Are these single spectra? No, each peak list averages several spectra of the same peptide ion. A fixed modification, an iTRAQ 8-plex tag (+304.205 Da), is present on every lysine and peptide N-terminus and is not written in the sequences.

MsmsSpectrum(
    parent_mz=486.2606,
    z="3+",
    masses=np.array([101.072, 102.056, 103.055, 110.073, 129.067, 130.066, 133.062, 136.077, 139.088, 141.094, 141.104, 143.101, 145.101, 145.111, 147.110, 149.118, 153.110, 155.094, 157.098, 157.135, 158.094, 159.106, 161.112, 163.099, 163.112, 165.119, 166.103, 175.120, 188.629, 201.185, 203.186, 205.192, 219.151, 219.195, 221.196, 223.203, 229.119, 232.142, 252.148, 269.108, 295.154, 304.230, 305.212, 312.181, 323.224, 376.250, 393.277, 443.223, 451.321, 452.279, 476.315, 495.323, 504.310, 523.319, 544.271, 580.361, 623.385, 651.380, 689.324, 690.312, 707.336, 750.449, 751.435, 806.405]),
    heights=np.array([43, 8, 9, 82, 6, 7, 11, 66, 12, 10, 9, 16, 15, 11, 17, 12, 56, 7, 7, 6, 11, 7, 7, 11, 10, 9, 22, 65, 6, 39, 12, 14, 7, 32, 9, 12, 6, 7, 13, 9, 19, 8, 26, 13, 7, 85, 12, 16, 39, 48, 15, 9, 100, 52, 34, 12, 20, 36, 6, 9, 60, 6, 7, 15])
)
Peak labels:
504.310 b2+
376.250 b1+
110.073 imm(H)
136.077 imm(Y)
175.120 y1+
707.336 y5+
101.072 imm(Q)
651.380 b3+
544.271 y4+
305.212 whole tag
623.385 a3+
295.154 y2-NH3+
443.223 y3+
476.315 a2+
806.405 y6+
312.181 y2+
158.094 y1-NH3+
269.108 internal MH
690.312 y5-NH3+
689.324 y5-H2O+
750.449 b4+
Ranking:
1. AQFVYTMHR | very strong
Modified residues: only the fixed ones; Molecular formula: C59[13C]7H101N18[15N]O16S; Monoisotopic mass: 1455.7600 Da; Backbone bonds with an ion: 8 of 8

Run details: Source organism: Escherichia coli. Ion dissociation was performed by HCD.